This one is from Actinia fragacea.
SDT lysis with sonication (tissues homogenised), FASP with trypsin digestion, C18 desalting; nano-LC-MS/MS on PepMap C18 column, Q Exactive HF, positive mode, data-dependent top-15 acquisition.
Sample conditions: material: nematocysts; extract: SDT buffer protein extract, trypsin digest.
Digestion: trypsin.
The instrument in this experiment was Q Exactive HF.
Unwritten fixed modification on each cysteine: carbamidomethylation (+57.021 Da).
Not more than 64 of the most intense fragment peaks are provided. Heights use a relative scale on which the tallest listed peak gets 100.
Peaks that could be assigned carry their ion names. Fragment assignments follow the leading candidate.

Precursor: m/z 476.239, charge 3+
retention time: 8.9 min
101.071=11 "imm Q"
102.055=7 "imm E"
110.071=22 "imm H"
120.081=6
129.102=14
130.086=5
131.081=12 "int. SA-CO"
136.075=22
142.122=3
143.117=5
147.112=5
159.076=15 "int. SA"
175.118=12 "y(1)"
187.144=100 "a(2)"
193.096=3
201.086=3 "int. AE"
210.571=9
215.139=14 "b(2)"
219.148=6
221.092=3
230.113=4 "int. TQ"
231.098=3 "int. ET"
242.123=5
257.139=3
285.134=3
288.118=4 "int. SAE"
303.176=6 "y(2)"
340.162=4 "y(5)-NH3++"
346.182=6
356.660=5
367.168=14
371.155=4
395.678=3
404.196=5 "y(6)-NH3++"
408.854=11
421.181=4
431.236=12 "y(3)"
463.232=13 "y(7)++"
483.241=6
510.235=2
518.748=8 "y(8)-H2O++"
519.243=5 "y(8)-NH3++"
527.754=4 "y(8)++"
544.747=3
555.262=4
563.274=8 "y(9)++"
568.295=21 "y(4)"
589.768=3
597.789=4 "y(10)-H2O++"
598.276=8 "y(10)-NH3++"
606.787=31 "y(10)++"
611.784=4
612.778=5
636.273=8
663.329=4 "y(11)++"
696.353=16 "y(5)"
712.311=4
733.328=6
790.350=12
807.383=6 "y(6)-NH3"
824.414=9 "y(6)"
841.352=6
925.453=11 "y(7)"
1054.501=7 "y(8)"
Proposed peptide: TLSAETQQHQQR - 99%
Modifications: none | Elemental formula: C57H95N21O22 | Source protein: ATPase family AAA domain-containing protein 3-like (LOC116308275, A0A6P8JDE1) | Location: 124-135